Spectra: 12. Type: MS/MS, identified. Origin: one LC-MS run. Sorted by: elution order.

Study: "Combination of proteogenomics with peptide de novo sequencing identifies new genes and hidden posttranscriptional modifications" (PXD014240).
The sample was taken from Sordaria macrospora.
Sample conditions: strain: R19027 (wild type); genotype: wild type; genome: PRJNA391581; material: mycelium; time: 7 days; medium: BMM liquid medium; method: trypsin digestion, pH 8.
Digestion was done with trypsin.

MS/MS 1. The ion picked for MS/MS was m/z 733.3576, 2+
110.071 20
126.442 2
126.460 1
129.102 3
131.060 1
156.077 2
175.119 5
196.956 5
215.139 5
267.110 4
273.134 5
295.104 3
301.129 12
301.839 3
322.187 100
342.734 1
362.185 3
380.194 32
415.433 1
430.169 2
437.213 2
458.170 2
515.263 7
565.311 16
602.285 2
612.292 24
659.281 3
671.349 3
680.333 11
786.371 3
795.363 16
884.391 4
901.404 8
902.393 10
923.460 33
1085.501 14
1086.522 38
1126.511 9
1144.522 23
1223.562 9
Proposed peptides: {"IEHYKDDKDFR": 0.99}
Calculated mass: 1464.6997 Da
Labelled peaks: y1 (175.119); y2 (322.187); y3 (437.213); y4 (565.311); y5 (680.333); y6 (795.363); y7 (923.460); y8 (1086.522); y9 (1223.562); y9²⁺ (612.292); b3 (380.194); b5 (671.349); b6 (786.371); b7 (901.404); b9 (1144.522); b3-H2O (362.185); b9-H2O (1126.511); a2 (215.139); int EH (267.110); int HY-CO (273.134); int HY (301.129); int EHY (430.169); H immonium (110.071)

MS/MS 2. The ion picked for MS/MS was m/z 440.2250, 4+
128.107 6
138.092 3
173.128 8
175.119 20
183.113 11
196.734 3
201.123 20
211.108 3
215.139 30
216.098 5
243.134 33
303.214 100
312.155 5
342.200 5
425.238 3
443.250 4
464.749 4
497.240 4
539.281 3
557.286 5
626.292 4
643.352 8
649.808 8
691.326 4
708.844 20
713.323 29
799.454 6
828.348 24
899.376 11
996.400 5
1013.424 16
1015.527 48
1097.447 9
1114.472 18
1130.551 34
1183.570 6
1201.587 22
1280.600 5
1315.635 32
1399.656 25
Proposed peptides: {"IEVTNADSERPQDKR": 0.99}
Calculated mass: 1756.8704 Da
Labelled peaks: y1 (175.119); y2 (303.214); y5 (643.352); y6 (799.454); y7²⁺ (464.749); y8 (1015.527); y9 (1130.551); y10 (1201.587); y11 (1315.635); y12²⁺ (708.844); b2 (243.134); b3 (342.200); b4 (443.250); b5 (557.286); y10-H2O (1183.570); y11-NH3²⁺ (649.808); y12-NH3 (1399.656); b4-H2O (425.238); b5-H2O (539.281); a2 (215.139); int VT-CO (173.128); int VT-H2O (183.113); int VT (201.123); int TN (216.098)

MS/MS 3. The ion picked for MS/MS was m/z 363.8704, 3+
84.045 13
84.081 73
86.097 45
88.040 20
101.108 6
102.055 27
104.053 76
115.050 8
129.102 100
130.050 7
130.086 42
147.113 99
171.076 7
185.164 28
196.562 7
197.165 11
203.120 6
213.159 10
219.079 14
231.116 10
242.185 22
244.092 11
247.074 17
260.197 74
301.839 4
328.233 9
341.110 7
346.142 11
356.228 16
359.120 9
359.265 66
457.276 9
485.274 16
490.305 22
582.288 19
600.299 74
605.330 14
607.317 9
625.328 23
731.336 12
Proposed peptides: {"KIGGEDMVIK": 0.99}
Calculated mass: 1088.5900 Da
Labelled peaks: y1 (147.113); y2 (260.197); y3 (359.265); y4 (490.305); y5 (605.330); b2 (242.185); b4 (356.228); b5 (485.274); b6 (600.299); b7 (731.336); y1-H2O (129.102); y1-NH3 (130.086); b6-H2O (582.288); a1 (101.108); a4 (328.233); a5 (457.276); int GG (115.050); int VI-CO (185.164); int MV-CO (203.120); int VI (213.159); int DM-CO (219.079); int MV (231.116); int GGE (244.092); int DM (247.074); int DMV (346.142); int GGED (359.120); E-H2O immonium (84.045); K-NH3 immonium (84.081); L/I immonium (86.097); D immonium (88.040); E immonium (102.055); M immonium (104.053)

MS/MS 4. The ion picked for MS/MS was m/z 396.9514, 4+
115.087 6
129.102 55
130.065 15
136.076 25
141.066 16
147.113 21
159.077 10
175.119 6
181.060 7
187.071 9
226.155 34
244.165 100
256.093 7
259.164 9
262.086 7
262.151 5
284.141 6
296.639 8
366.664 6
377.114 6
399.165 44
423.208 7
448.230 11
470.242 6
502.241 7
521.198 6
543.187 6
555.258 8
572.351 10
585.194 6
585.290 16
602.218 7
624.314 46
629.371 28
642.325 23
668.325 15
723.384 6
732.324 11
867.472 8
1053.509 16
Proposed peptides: {"NM[Oxidation]DNKVPKPWDPK": 0.99}
Calculated mass: 1583.7766 Da
Labelled peaks: y1 (147.113); y2 (244.165); y5 (642.325); y7 (867.472); b2 (262.086); b3 (377.114); y1-H2O (129.102); y2-H2O (226.155); y5-H2O (624.314); b5-NH3 (602.218); int PWD (399.165)

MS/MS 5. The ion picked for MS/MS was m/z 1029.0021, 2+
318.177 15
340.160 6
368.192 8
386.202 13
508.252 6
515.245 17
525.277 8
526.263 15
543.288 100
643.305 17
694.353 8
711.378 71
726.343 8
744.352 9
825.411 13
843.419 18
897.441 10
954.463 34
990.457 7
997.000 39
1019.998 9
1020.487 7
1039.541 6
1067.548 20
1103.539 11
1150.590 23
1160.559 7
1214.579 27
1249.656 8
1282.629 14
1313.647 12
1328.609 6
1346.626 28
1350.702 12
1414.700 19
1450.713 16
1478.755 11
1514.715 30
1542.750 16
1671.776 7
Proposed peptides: {"AGKEEGATVM[Oxidation]LGGEPAPQNGK": 0.99}
Calculated mass: 2055.9895 Da
Labelled peaks: y3 (318.177); y5 (543.288); y7 (711.378); y9 (897.441); y10 (954.463); y11 (1067.548); y12 (1214.579); y13 (1313.647); y14 (1414.700); y16 (1542.750); b4 (386.202); b5 (515.245); b7 (643.305); b8 (744.352); b9 (843.419); b10 (990.457); b11 (1103.539); b12 (1160.559); b14 (1346.626); b16 (1514.715); y5-NH3 (526.263); y7-NH3 (694.353); y11-H2O²⁺ (525.277); y12-CH4SO (1150.590); y13-CH4SO (1249.656); y14-CH4SO (1350.702); y16-CH4SO (1478.755); b4-H2O (368.192); b8-H2O (726.343); b9-H2O (825.411); b11-CH4SO (1039.541); b14-CH4SO (1282.629); b14-H2O (1328.609); b16-CH4SO (1450.713); parent-CH4SO²⁺ (997.000); parent-H2O²⁺ (1019.998); parent-NH3²⁺ (1020.487); int PQN (340.160); int PAPQN (508.252)

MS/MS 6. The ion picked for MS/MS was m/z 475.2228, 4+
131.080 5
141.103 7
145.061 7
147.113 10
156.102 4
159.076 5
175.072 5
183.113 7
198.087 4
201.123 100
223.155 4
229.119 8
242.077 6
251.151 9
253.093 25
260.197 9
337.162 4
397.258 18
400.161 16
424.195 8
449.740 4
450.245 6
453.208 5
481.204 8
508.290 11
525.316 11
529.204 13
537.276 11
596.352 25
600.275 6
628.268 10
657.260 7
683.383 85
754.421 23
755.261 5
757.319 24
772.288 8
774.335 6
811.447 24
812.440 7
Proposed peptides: {"DLDHFEQDSGASAQHLK": 0.99}
Calculated mass: 1896.8602 Da
Labelled peaks: y1 (147.113); y2 (260.197); y3 (397.258); y4 (525.316); y5 (596.352); y6 (683.383); y7 (754.421); y8 (811.447); y9²⁺ (449.740); b2 (229.119); b4 (481.204); b5 (628.268); b6 (757.319); y4-NH3 (508.290); a2 (201.123); a4 (453.208); a5 (600.275); int AS-CO (131.080); int SG (145.061); int AS (159.076); int HL-CO (223.155); int HL (251.151); int DH (253.093); int AQH (337.162); int DHF (400.161); int SAQH (424.195); int AQHL (450.245); int DHFE (529.204)

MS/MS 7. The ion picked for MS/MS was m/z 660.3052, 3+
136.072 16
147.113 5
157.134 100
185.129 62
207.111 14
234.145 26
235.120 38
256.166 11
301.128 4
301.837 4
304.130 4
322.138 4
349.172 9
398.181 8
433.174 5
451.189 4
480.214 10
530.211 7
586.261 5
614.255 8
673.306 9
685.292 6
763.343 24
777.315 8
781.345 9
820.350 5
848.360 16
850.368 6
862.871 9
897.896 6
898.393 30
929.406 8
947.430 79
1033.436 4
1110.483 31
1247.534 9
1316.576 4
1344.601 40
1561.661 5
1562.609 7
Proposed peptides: {"ALAYSEPHYPSPWMDSK": 0.99}
Calculated mass: 1977.8931 Da
Labelled peaks: y1 (147.113); y2 (234.145); y3 (349.172); y4 (480.214); y6 (763.343); y7 (850.368); y8 (947.430); y9 (1110.483); y11 (1344.601); y15²⁺ (897.896); b2 (185.129); b3 (256.166); y8-H2O (929.406); a2 (157.134); int PH (235.120); int HY (301.128); int AYS-H2O (304.130); int AYS (322.138); int PHY (398.181); int PWMD (530.211)

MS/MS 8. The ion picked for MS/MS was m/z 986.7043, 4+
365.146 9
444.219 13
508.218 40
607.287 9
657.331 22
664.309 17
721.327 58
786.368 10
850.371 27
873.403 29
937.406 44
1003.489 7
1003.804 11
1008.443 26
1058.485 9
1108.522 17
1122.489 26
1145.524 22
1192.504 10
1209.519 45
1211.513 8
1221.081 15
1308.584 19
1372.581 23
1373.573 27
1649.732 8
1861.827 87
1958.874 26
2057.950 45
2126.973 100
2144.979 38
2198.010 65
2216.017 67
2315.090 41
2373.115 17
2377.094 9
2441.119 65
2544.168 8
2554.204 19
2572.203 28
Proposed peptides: {"YSNVSFM[Oxidation]GAQRPHGTPDPVSAVGSLYSNASEGGVGM[Oxidation]ER": 0.99}
Calculated mass: 3942.7901 Da
Labelled peaks: y4 (508.218); y5 (607.287); y6 (664.309); y7 (721.327); y8 (850.371); y9 (937.406); y10 (1008.443); y11 (1122.489); y12 (1209.519); y13 (1372.581); y22 (2198.010); b3 (365.146); b15 (1649.732); b17 (1861.827); b18 (1958.874); b19 (2057.950); b20 (2144.979); b21 (2216.017); b21²⁺ (1108.522); b22 (2315.090); b25 (2572.203); y4-CH4SO (444.219); y7-CH4SO (657.331); y9-CH4SO (873.403); y11-CH4SO (1058.485); y12-CH4SO (1145.524); y13-CH4SO (1308.584); b20-H2O (2126.973); b24-H2O (2441.119); b24-H2O²⁺ (1221.081); b25-H2O (2554.204); y13 13C (1373.573)

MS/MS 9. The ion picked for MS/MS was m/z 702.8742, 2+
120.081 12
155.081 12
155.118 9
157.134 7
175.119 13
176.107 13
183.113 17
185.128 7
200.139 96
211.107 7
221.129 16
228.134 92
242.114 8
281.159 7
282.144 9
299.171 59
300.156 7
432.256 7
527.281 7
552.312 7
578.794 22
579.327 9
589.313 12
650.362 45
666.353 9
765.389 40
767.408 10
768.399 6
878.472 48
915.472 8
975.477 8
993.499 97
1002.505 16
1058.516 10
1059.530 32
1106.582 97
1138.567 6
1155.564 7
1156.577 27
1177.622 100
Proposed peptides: {"NLALDLDAFKER": 0.90}
Calculated mass: 1403.7409 Da
Labelled peaks: y1 (175.119); y3 (432.256); y4 (579.327); y5 (650.362); y6 (765.389); y7 (878.472); y8 (993.499); y9 (1106.582); y10 (1177.622); y10²⁺ (589.313); b2 (228.134); b3 (299.171); b5 (527.281); b2-NH3 (211.107); b3-H2O (281.159); b3-NH3 (282.144); a2 (200.139); int LA-CO (157.134); int LA (185.128); int ALD (300.156); F immonium (120.081)

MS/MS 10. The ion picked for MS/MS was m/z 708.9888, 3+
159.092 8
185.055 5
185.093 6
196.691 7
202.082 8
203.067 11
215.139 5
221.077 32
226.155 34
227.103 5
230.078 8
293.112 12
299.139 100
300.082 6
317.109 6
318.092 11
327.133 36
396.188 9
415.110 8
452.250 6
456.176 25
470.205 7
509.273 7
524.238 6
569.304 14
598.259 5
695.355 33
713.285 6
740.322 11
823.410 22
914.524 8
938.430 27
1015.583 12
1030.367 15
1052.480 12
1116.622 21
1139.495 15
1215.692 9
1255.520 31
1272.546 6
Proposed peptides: {"YYELNGLPKPEGWQDNSD": 0.90}
Calculated mass: 2123.9436 Da
Labelled peaks: y2 (221.077); y11 (1272.546); b2 (327.133); b3 (456.176); b6 (740.322); y2-H2O (203.067); y3-H2O (317.109); y3-NH3 (318.092); y9-NH3 (1030.367); y11-NH3 (1255.520); a2 (299.139); int NS (202.082); int PK (226.155); int PE (227.103); int DN (230.078); int YE (293.112); int PKPE (452.250); int PEGW (470.205); int PKPEG (509.273); int PEGWQ (598.259); int PKPEGW (695.355); int PEGWQD (713.285); W immonium (159.092)

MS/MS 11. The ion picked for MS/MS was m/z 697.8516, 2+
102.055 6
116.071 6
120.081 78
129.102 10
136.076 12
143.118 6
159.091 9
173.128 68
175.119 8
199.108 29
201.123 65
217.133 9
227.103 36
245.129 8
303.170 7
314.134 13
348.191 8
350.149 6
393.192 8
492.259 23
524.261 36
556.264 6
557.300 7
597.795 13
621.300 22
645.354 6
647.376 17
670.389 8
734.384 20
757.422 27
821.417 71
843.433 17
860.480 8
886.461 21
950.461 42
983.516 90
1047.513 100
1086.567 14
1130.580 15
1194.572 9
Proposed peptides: {"SIFPESLEVM[Oxidation]AR": 0.99}
Calculated mass: 1393.6912 Da
Labelled peaks: y1 (175.119); y3 (393.192); y4 (492.259); y5 (621.300); y6 (734.384); y7 (821.417); y8 (950.461); y9 (1047.513); y9²⁺ (524.261); y10 (1194.572); y10²⁺ (597.795); b2 (201.123); b3 (348.191); y5-CH4SO (557.300); y6-CH4SO (670.389); y7-CH4SO (757.422); y8-CH4SO (886.461); y9-CH4SO (983.516); y10-CH4SO (1130.580); a2 (173.128); int PE-CO (199.108); int FP-CO (217.133); int PE (227.103); int FP (245.129); int PES (314.134); int PESLE (556.264); E immonium (102.055); F immonium (120.081)

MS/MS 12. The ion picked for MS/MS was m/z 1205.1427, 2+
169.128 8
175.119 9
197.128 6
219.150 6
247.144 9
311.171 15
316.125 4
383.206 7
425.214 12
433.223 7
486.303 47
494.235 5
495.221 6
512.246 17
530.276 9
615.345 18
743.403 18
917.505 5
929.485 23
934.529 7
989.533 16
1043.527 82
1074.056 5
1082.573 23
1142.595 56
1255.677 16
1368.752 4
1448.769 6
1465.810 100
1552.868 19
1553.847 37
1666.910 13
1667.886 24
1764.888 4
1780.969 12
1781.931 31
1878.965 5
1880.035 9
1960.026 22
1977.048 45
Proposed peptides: {"VFWPVNNSPLLVNWQEPTLR": 0.99}
Calculated mass: 2408.2641 Da
Labelled peaks: y1 (175.119); y4 (486.303); y5 (615.345); y6 (743.403); y7 (929.485); y8 (1043.527); y9 (1142.595); y10 (1255.677); y11 (1368.752); y12 (1465.810); y13 (1552.868); y14 (1666.910); y17 (1977.048); b2 (247.144); b3 (433.223); b4 (530.276); y17-NH3 (1960.026); a2 (219.150); int PV (197.128); int PVN (311.171); int NNS (316.125); int WPV (383.206); int PVNN (425.214); int PVNNS (512.246)